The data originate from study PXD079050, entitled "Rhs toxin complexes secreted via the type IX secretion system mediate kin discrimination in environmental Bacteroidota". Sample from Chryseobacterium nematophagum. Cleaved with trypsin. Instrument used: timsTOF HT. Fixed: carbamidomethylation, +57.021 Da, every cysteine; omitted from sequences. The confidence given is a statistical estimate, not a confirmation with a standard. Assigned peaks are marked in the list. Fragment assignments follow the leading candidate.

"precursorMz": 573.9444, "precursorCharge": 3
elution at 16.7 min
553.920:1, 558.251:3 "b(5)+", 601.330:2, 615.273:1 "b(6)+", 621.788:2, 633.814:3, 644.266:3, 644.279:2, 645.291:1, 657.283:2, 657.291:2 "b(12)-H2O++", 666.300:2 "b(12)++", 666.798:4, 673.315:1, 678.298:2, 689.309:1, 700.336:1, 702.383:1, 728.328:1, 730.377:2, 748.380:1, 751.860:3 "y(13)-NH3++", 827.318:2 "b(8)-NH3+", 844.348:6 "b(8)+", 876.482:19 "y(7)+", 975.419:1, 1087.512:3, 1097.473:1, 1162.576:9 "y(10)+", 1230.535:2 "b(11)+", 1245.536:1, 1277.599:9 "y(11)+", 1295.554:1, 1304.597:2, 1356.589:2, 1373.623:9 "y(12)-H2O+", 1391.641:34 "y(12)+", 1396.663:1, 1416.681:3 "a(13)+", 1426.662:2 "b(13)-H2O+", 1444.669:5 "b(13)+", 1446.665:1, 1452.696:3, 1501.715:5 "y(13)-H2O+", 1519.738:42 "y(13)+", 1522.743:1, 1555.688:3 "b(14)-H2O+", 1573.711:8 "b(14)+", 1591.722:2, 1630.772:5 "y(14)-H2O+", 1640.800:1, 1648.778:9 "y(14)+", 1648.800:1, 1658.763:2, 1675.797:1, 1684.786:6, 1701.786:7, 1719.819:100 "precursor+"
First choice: AEKNDGNDTRETIEK
Conf.: near certain, 99%
Calculated mass: 1718.8071 Da; Precursor error: +2.5 ppm; Matched intensity: 80%; Backbone bonds with an ion: 11 of 14; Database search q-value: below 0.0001; Precursor neutral mass: 1718.811 Da